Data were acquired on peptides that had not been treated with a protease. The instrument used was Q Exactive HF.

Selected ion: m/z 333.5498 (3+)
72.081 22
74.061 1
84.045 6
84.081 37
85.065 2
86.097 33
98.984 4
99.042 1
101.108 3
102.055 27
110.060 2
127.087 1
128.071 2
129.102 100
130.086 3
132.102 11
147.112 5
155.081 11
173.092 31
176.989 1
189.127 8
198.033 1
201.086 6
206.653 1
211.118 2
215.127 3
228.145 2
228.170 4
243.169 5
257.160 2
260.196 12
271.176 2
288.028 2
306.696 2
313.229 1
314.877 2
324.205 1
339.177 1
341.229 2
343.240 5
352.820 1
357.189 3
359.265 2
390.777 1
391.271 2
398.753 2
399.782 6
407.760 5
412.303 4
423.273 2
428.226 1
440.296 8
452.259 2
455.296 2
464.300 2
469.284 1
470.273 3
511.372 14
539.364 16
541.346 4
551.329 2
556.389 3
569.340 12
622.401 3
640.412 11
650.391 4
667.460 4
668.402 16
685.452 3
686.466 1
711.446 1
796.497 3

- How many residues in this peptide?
  9 residues.

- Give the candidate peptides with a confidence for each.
  KQGKVVQVI
How sure: probable
Other possibilities: AEARLVVKL - unlikely
More than one sequence is compatible with the scan.

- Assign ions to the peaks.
  132.102 = y1 +I | 685.452 = y6 | 257.160 = b2 +KQ | 541.346 = b5 +GKV | 271.176 = b5²⁺ | 640.412 = b6 +V | 622.401 = b6-H2O | 101.108 = a1 | 72.081 = immonium V | 84.045 = immonium Q-NH3 | 84.081 = immonium K-NH3 | 86.097 = immonium L/I

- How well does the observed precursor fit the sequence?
  The expected m/z is 333.5501, making the error -0.8 ppm.

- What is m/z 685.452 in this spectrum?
  Ion: y6. m/z: 685.452. Corresponds to the last 6 residues (KVVQVI), charge 1+.

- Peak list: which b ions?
  b2, b5 and b6.